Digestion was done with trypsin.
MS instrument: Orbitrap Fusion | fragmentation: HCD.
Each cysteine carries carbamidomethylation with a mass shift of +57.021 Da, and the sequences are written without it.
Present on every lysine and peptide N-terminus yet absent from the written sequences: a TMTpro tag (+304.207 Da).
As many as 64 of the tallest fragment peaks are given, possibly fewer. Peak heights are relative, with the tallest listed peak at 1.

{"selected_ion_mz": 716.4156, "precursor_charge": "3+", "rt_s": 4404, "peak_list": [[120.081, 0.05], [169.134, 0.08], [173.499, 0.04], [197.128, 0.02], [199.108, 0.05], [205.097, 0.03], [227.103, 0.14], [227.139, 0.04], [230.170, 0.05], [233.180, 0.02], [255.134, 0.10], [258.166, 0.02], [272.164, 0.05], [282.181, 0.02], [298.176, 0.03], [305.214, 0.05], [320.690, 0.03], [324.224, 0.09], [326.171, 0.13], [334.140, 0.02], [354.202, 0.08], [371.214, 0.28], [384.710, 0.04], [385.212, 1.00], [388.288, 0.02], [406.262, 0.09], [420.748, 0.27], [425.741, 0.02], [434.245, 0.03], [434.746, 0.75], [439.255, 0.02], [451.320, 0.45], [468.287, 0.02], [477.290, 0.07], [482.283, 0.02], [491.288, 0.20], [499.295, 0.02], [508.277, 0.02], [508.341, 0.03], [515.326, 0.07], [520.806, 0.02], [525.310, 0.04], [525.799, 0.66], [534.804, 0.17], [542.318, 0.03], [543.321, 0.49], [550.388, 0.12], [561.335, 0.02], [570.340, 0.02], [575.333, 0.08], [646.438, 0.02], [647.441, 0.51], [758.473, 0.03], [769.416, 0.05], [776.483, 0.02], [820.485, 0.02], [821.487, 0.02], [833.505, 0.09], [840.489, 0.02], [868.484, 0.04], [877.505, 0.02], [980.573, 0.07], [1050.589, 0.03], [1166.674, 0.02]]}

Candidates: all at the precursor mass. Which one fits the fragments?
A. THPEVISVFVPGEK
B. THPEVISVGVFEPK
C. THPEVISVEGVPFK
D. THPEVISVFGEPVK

(D)

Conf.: very strong, 99%
Peak identities: y1 +K at 451.320, y2 +V at 550.388, y3 +P at 647.441, y3^2+ at 324.224, y4 +E at 776.483, y5 +G at 833.505, y6 +F at 980.573, y8 +SV at 1166.674, b1 +T at 406.262, b2 +H at 543.321, b2^2+ at 272.164, b3^2+ +P at 320.690, b4 +E at 769.416, b4^2+ at 385.212, b5 +V at 868.484, b5^2+ at 434.746, b6^2+ +I at 491.288, b7^2+ +S at 534.804, y4-H2O at 758.473, b2-H2O at 525.310, b5-H2O^2+ at 425.741, b6-H2O^2+ at 482.283, b7-H2O at 1050.589, b7-H2O^2+ at 525.799, b8-H2O^2+ at 575.333, a2 at 515.326, a5 at 840.489, PV-CO internal at 169.134, PV internal at 197.128, PE-CO internal at 199.108, FG internal at 205.097, PE internal at 227.103, PEV internal at 326.171, FGE internal at 334.140, PEVI internal at 439.255, imm(F) at 120.081, whole tag at 305.214